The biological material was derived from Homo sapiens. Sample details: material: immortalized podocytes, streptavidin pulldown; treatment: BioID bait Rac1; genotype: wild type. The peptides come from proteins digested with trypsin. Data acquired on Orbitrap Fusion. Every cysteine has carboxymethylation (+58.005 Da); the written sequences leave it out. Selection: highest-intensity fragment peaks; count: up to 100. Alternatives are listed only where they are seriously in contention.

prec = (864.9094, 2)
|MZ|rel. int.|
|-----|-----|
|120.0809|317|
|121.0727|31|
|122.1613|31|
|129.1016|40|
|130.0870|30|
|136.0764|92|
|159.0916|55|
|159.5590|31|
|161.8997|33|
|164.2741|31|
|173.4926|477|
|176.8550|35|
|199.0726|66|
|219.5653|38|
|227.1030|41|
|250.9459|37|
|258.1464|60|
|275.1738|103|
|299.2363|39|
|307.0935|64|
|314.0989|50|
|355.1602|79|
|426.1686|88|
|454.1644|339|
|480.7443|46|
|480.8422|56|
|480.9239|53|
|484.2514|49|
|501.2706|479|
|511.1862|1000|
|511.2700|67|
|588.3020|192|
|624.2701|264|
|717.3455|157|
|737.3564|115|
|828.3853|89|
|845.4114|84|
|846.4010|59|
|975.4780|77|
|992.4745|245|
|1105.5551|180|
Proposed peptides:
- [Formyl]-DYFGLLFQESPEQK [probable]
Chemical formula: C80H113N17O26
Precursor mass error: -0.0 ppm
Neutral mass: 1727.804 Da
Residues whose order the peaks leave open: D1-Y2, P11-E12, Q13-K14
Peaks accounted for:
imm. F	120.0809
y1-18	129.1016
y1-17	130.0870
imm. Y	136.0764
PE internal	227.1030
y2-17	258.1464
y2	275.1738
b2	307.0935
a3	426.1686
b3	454.1644
y4	501.2706
b4	511.1862
y5	588.3020
b5	624.2701
y6	717.3455
b6	737.3564
y7-17	828.3853
y7	845.4114
y8	992.4745
y9	1105.5551